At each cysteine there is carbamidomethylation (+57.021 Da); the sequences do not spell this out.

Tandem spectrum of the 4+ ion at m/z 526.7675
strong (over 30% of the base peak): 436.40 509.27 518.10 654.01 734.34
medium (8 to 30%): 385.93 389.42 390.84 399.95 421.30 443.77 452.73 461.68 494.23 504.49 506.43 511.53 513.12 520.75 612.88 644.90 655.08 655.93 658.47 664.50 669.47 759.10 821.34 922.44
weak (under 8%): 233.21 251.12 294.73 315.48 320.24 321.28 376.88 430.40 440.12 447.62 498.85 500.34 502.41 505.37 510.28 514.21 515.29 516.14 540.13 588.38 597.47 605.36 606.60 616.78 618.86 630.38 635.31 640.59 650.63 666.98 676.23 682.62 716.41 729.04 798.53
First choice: LHVHTPLPTTDDFTGTSKH 0.99
Elemental formula: C93H142N26O30
Calculated monoisotopic mass: 2103.0385 Da
Intensity explained: 28%
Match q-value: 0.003
Protein: Arylsulfatase F (ARSF, P54793)
Position in protein: 290-308
Observed mass: 2103.041 Da
Assigned peaks:
| m/z | ion |
|---|---|
| 630.38 | y6 |
| 389.42 | y7^2+ |
| 504.49 | y9^2+ |
| 605.36 | y11^2+ |
| 654.01 | y12^2+ |
| 436.40 | y12^3+ |
| 759.10 | y14^2+ |
| 506.43 | y14^3+ |
| 251.12 | b2 |
| 588.38 | b5 |
| 798.53 | b7 |
| 399.95 | b7^2+ |
| 498.85 | b9^2+ |
| 233.21 | b2-H2O |
| 664.50 | b12^2+ or y18^3+ |

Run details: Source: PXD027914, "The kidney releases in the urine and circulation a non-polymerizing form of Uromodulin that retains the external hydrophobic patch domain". Organism of origin: Homo sapiens. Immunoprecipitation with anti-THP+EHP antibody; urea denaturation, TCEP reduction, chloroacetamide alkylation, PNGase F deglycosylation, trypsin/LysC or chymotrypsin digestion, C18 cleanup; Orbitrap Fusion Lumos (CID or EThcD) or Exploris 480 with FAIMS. Sample conditions: method: Orbitrap Fusion Lumos, chymotrypsin digest, CID. For digestion, chymotrypsin was used. Frag. method: CID. The fragment scans are low resolution (about ±0.5 m/z).